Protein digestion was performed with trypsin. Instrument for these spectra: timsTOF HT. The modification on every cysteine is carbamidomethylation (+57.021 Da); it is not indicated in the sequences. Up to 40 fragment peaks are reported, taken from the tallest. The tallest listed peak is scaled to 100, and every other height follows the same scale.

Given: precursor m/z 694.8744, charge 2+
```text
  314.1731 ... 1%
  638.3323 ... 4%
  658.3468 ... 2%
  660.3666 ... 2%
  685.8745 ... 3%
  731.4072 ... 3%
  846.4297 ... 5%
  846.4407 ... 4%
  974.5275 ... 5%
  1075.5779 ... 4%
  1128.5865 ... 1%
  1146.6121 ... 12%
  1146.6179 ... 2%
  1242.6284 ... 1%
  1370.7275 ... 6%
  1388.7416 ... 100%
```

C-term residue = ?
Lysine, symbol K.

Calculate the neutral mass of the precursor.
Neutral mass: 1387.734 Da; formula: (m/z − 1.00728) × 2.

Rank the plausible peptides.
- LEATKDAANNTLK, 99%

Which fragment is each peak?
y6 (660.3666), y7 (731.4072), y8 (846.4297), y9 (974.5275), y10 (1075.5779), y11 (1146.6121), y12^2 (638.3323), b3 (314.1731), b6 (658.3468), b12 (1242.6284), y11-H2O (1128.5865), parent-H2O^2 (685.8745), parent (1388.7416)

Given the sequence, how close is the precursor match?
Calculated m/z 694.8726 implies an error of +2.5 ppm.

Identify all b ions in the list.
b3, b6 and b12.

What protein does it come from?
Streptolysin O (D1632_04100, A0A3M7LEK3), residues 516 to 528.

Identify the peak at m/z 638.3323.
m/z 638.3323 corresponds to y12^2, i.e. the last 12 residues (EATKDAANNTLK), charge 2+.